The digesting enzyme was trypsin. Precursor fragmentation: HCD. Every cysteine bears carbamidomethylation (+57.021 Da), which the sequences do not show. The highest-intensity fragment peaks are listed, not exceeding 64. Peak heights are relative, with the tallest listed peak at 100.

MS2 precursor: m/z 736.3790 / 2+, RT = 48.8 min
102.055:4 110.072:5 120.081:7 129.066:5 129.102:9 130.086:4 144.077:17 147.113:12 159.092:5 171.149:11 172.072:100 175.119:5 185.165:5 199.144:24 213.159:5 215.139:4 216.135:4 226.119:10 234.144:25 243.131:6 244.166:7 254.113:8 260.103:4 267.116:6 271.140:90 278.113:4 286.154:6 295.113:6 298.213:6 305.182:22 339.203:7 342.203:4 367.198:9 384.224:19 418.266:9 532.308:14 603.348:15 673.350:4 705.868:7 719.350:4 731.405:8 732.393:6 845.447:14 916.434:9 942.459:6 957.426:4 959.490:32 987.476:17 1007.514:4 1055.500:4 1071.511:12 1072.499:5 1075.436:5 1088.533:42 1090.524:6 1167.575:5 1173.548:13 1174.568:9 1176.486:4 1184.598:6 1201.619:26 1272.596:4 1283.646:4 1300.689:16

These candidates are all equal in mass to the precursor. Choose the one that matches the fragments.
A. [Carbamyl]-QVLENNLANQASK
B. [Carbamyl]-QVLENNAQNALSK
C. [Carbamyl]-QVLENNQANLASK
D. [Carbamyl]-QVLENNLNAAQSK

Select C ([Carbamyl]-QVLENNQANLASK). b and y ions matched to peaks: 13 for A, 13 for B, 16 for C and 11 for D.

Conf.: 0.99
Marked peaks: b1 172.072, b2 271.140, y10 1088.533, y9 959.490, y11 1201.619, y2 234.144, y3 305.182, b3 384.224, a1 144.077, y12 1300.689, y6 603.348, y8 845.447, y5 532.308, y1 147.113, y10-NH3 1071.511, y4 418.266, y1-H2O 129.102, b3-NH3 367.198, y7 731.405, b2-NH3 254.113, y11-NH3 1184.598, y9-NH3 942.459, internal VL-CO 185.165, b10 1167.575, internal VL 213.159, y1-NH3 130.086, y2-H2O 216.135, internal VLE 342.203, Imm-E 102.055